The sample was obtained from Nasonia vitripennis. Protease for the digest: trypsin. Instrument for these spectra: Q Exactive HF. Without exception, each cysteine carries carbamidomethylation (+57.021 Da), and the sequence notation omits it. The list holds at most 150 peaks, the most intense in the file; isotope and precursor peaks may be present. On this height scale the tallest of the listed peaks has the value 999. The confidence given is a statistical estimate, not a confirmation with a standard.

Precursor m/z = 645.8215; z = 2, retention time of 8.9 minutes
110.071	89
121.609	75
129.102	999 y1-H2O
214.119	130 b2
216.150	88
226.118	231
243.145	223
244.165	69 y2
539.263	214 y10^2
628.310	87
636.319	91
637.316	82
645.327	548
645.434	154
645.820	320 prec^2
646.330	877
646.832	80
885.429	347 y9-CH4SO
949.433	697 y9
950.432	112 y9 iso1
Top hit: VNKPSSEM[+15.9949]GTPK (90%)
Mods: oxidation on M8
Calculated mass: 1289.6286 Da
Bond coverage: 3 of 11
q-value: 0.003
Precursor neutral mass: 1289.628 Da